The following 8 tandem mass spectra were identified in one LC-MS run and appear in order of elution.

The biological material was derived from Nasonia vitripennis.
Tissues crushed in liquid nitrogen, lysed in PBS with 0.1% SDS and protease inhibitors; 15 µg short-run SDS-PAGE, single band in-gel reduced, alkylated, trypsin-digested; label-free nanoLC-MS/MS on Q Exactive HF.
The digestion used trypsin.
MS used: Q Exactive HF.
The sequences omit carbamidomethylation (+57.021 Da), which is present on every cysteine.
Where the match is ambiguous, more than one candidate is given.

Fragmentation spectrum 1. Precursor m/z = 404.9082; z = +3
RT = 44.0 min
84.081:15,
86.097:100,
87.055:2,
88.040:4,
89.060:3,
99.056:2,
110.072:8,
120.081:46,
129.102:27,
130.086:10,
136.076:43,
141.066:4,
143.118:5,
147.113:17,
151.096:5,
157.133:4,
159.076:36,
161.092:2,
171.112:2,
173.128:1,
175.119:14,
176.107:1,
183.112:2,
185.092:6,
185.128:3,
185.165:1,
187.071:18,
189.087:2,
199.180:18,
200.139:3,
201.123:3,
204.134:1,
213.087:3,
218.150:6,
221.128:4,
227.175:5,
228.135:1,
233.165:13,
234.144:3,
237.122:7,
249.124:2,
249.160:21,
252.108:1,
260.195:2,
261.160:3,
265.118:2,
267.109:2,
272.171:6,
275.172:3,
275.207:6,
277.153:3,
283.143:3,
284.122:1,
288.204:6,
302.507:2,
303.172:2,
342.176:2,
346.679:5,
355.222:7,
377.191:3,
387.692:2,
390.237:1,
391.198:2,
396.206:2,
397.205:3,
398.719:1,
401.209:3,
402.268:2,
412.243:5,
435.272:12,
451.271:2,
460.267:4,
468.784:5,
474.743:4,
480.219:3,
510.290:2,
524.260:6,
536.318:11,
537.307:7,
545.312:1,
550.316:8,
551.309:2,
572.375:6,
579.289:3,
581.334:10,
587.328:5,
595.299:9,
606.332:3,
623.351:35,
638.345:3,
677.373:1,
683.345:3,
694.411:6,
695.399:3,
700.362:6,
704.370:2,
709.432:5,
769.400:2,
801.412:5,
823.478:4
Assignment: LYLNHGIALAK - 0.99
Modifications: none | Error: +0.1 ppm | Bonds covered: 8 of 10
What each peak is: y1 +K (147.11); y2 +A (218.15); y4 +AL (402.27); y6 +GI (572.38); y7 +H (709.43); y7^2 (355.22); y8 +N (823.48); y8^2 (412.24); y9^2 +L (468.78); y10^2 +Y (550.32); b2 +LY (277.15); b3 +L (390.24); y1-H2O (129.10); y1-NH3 (130.09); y2-H2O (200.14); y2-NH3 (201.12); y9-NH3^2 (460.27); a2 (249.16); internal YLN (391.20); Imm-K-NH3 (84.08); Imm-L/I (86.10); Imm-N (87.06); Imm-H (110.07); Imm-Y (136.08)

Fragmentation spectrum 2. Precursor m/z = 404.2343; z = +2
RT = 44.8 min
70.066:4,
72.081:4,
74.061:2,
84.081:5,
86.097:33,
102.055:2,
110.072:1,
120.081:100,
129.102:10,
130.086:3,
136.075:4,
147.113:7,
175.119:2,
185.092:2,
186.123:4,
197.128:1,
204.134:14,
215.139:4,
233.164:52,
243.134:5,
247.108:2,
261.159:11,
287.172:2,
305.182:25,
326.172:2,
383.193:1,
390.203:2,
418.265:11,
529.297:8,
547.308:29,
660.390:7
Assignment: FLEITGK - 0.98
Modifications: none | Error: +0.3 ppm | Bonds covered: 6 of 6
What each peak is: y1 +K (147.11); y2 +G (204.13); y3 +T (305.18); y4 +I (418.27); y5 +E (547.31); y6 +L (660.39); b2 +FL (261.16); b3 +E (390.20); y1-H2O (129.10); y1-NH3 (130.09); y2-H2O (186.12); y3-H2O (287.17); y5-H2O (529.30); a2 (233.16); internal IT-H2O (197.13); internal IT (215.14); internal LE (243.13); Imm-T (74.06); Imm-K-NH3 (84.08); Imm-L/I (86.10); Imm-E (102.06); Imm-F (120.08)

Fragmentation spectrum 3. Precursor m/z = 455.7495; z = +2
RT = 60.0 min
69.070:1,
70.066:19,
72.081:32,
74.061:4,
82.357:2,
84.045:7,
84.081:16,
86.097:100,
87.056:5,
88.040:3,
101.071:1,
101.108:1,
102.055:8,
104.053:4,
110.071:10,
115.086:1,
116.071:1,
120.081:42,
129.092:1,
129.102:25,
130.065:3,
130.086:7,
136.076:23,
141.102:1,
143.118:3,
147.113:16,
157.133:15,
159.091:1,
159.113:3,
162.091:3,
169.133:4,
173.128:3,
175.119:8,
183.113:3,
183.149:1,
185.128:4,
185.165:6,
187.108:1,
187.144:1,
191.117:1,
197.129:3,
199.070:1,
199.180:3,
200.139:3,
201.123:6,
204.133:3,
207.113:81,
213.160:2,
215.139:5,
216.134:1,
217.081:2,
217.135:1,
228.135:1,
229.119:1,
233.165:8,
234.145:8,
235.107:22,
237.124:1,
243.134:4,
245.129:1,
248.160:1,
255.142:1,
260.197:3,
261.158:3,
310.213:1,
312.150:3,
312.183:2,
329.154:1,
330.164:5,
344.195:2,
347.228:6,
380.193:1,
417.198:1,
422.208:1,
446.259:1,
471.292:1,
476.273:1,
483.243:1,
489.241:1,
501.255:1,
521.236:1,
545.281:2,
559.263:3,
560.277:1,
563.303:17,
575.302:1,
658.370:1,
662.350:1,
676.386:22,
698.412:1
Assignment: SFLSELSK - 0.99
Modifications: none | Error: +4.1 ppm | Bonds covered: 6 of 7 | Protein match: Protein ROP (100119538, A0A7M7LJ98) | Residues: 578-585 | Taxon: Nasonia vitripennis
What each peak is: y1 +K (147.11); y2 +S (234.15); y3 +L (347.23); y4 +E (476.27); y5 +S (563.30); y6 +L (676.39); b2 +SF (235.11); y1-H2O (129.10); y1-NH3 (130.09); y2-H2O (216.13); y6-H2O (658.37); a2 (207.11); internal LS-CO (173.13); internal LS-H2O (183.11); internal SE-H2O (199.07); internal LS (201.12); internal EL-CO (215.14); internal SE (217.08); internal FL-CO (233.17); internal EL (243.13); internal FL (261.16); internal LSE (330.16); internal SELS (417.20); Imm-E-H2O (84.05); Imm-K-NH3 (84.08); Imm-L/I (86.10); Imm-K (101.11); Imm-E (102.06); Imm-F (120.08)

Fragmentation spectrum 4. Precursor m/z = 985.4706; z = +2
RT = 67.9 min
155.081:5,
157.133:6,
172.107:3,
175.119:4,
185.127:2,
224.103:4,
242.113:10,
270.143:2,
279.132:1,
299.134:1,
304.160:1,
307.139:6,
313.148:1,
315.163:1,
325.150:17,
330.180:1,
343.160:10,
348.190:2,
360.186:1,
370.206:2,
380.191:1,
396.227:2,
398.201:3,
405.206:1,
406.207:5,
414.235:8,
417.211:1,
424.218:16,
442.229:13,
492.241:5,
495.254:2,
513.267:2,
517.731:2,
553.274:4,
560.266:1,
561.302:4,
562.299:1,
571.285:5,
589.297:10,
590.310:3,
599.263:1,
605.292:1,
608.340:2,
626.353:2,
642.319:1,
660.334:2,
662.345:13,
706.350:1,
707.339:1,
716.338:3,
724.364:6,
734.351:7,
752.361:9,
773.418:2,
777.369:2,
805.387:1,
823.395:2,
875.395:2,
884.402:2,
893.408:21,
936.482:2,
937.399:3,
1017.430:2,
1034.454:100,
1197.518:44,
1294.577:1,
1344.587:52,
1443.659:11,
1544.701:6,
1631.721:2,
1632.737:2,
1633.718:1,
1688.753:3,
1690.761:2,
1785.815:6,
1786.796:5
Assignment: AIPGSTVFYPCDAVSTER - 0.99
Modifications: only the fixed ones | Error: +0.8 ppm | Bonds covered: 15 of 17 | Protein match: transketolase (100115215, A0A7M7G1J0) | Residues: 444-461 | Taxon: Nasonia vitripennis
What each peak is: y1 +R (175.12); y2 +E (304.16); y3 +T (405.21); y4 +S (492.24); y6 +AV (662.35); y7 +D (777.37); y8 +C (937.40); y9 +P (1034.45); y9^2 (517.73); y10 +Y (1197.52); y10^2 (599.26); y11 +F (1344.59); y12 +V (1443.66); y13 +T (1544.70); y14 +S (1631.72); y15 +G (1688.75); y16 +P (1785.82); y16^2 (893.41); b2 +AI (185.13); b7 (626.35); b8 +F (773.42); b9 +Y (936.48); y9-NH3 (1017.43); y16-H2O^2 (884.40); b7-H2O (608.34); a2 (157.13); internal PG (155.08); internal PGS-H2O (224.10); internal PGS (242.11); internal TVF-H2O (330.18); internal PGST (343.16); internal TVF (348.19); internal PGSTV (442.23); internal PGSTVF (589.30); y14 M+1 (1632.74)

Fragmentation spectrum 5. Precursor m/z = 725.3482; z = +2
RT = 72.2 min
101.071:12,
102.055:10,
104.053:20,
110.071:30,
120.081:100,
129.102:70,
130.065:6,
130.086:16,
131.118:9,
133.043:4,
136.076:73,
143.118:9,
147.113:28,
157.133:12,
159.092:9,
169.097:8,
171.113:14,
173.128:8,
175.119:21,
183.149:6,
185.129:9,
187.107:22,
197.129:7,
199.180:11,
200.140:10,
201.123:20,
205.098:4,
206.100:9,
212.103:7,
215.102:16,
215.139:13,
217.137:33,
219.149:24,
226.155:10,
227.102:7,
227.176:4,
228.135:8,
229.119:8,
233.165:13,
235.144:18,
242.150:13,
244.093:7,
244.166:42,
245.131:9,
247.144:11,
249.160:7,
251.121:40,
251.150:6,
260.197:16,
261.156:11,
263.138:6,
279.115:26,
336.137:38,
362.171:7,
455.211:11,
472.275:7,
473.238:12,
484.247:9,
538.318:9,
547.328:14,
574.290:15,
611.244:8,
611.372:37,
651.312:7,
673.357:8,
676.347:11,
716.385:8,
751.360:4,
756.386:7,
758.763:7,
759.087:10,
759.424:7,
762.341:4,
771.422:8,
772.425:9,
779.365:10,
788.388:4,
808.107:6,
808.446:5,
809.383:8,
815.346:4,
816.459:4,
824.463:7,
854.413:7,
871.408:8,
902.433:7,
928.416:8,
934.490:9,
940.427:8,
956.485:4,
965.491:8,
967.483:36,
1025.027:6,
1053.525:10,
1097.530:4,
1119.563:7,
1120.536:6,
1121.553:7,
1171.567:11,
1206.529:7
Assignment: MFGFPNHMMLPK - 0.99
Modifications: none | Error: +3.5 ppm | Bonds covered: 6 of 11
What each peak is: y1 +K (147.11); y2 +P (244.17); y6 (756.39); y8 +PN (967.48); y8^2 (484.25); y10 +GF (1171.57); b2 +MF (279.12); b3 +G (336.14); b10 (1206.53); y1-H2O (129.10); y1-NH3 (130.09); y2-H2O (226.16); y9-NH3 (1097.53); y11-NH3^2 (651.31); a2 (251.12); internal PNHMM (611.24); Imm-M (104.05); Imm-H (110.07); Imm-F (120.08)

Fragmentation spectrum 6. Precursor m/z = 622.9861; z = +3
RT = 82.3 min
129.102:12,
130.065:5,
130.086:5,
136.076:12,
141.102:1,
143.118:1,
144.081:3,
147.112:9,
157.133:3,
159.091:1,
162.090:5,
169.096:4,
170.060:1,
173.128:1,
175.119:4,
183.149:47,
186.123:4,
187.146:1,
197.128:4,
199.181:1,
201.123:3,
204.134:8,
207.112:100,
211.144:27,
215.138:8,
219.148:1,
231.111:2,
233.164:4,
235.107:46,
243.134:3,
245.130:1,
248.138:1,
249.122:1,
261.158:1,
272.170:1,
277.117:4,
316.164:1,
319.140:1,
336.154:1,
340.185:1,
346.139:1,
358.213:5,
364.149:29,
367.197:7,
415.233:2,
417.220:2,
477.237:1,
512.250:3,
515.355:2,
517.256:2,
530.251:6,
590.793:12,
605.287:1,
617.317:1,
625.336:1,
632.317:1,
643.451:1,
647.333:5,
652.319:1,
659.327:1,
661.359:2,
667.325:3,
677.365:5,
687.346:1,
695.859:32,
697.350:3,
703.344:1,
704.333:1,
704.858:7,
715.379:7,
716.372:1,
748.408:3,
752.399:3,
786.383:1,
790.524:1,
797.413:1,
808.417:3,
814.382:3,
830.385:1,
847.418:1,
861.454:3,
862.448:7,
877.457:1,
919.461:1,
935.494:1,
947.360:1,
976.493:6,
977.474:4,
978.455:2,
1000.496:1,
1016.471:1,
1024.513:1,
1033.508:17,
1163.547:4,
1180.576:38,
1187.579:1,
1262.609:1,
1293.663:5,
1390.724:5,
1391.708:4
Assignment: TDFIPVEFYDVRHTK - 0.85
Modifications: none | Error: +2.8 ppm | Bonds covered: 4 of 14 | Protein match: Myotubularin-related protein 13 (A0A7M7GB50) | Residues: 1422-1436 | Taxon: Nasonia vitripennis
What each peak is: y1 +K (147.11); y10 (1293.66); y10^2 (647.33); y11 +P (1390.72); y11^2 (695.86); y12^2 +I (752.40); b3 +TDF (364.15); b4 +I (477.24); y1-H2O (129.10); y1-NH3 (130.09); y11-NH3^2 (687.35); b3-H2O (346.14); a3 (336.15); precursor-NH3^3 (617.32); Imm-Y (136.08)

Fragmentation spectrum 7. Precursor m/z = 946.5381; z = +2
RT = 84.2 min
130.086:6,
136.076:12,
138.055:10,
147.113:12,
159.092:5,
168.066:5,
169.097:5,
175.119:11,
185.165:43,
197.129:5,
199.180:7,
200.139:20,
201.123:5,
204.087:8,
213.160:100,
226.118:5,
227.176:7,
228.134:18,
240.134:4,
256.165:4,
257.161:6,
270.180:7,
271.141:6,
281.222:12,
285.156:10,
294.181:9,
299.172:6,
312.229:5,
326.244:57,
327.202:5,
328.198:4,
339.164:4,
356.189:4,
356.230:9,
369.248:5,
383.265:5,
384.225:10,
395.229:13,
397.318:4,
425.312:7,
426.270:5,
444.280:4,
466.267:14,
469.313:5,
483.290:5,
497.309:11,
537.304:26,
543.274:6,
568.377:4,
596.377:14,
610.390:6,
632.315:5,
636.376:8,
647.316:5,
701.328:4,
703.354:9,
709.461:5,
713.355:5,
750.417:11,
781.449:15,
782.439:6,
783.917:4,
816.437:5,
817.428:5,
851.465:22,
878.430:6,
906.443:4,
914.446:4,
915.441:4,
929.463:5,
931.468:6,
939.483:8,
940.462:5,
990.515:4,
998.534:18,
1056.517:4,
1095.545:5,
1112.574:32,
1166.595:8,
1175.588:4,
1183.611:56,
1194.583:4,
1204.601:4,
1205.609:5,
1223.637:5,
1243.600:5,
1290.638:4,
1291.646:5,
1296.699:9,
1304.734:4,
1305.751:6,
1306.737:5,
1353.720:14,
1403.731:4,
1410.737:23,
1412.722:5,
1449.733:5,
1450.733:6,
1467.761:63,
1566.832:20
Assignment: VLIVGGGIANFTNVAATFK - 0.99
Modifications: none | Error: +2.6 ppm | Bonds covered: 17 of 18 | Protein match: ATP-citrate synthase (100119651, A0A7M7H182) | Residues: 337-355 | Taxon: Nasonia vitripennis
What each peak is: y1 +K (147.11); y2 +F (294.18); y3 +T (395.23); y4 +A (466.27); y5 +A (537.30); y6 +V (636.38); y7 +N (750.42); y8 +T (851.47); y9 +F (998.53); y10 +N (1112.57); y11 +A (1183.61); y12 +I (1296.70); y13 +G (1353.72); y14 +G (1410.74); y15 +G (1467.76); y16 +V (1566.83); y16^2 (783.92); b2 +VL (213.16); b3 +I (326.24); b4 +V (425.31); b7 +GGG (596.38); b8 +I (709.46); y1-NH3 (130.09); y10-NH3 (1095.55); y11-NH3 (1166.60); y15-NH3 (1450.73); a2 (185.17); a4 (397.32); internal LI-CO (199.18); internal LI (227.18); internal GGI (228.13); internal IVG (270.18); internal VGGG (271.14); internal NVA (285.16); internal IAN (299.17); internal IVGG (327.20); internal LIVG (383.27)

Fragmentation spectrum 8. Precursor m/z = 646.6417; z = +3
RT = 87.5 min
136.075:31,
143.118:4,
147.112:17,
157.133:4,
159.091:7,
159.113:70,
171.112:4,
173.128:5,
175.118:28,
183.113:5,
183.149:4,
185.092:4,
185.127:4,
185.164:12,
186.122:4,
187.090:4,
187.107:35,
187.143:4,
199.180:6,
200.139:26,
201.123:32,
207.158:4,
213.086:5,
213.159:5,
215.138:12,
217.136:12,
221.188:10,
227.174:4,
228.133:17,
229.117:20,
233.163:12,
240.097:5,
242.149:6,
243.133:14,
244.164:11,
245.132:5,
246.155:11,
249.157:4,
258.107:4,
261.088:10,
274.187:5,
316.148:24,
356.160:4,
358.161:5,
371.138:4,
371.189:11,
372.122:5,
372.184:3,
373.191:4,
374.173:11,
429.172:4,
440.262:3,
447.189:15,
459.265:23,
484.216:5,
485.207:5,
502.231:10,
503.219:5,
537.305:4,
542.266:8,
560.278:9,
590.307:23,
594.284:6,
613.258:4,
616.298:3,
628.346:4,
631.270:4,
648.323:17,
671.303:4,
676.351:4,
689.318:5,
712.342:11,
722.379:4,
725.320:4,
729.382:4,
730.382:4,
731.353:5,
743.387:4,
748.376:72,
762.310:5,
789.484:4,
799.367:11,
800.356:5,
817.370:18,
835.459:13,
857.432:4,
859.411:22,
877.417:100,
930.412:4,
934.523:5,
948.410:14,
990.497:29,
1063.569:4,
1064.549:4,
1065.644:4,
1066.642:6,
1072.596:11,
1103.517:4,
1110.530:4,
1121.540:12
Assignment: SVEMLEQMIETGMNVAR - 0.99
Modifications: none | Error: -1.2 ppm | Bonds covered: 13 of 16
What each peak is: y1 +R (175.12); y2 +A (246.16); y4 +NV (459.27); y5 +M (590.31); y7 +TG (748.38); y8 +E (877.42); y9 +I (990.50); y10 +M (1121.54); b2 +SV (187.11); b3 +E (316.15); b4 +M (447.19); b5 +L (560.28); b6 +E (689.32); b7 +Q (817.37); b8 +M (948.41); y7-NH3 (731.35); y8-H2O (859.41); y11-H2O^2 (616.30); b5-H2O (542.27); b6-H2O (671.30); b7-H2O (799.37); b8-H2O (930.41); a2 (159.11); internal VA-CO (143.12); internal VA (171.11); internal VE-CO (201.12); internal LE-CO (215.14); internal ML-CO (217.14); internal VE (229.12); internal EQ-H2O (240.10); internal LE (243.13); internal ML (245.13); internal EQ (258.11); internal EM (261.09); internal EML-H2O (356.16); internal LEQ (371.19); internal QMI (373.19); internal EML (374.17); internal MLEQ (502.23)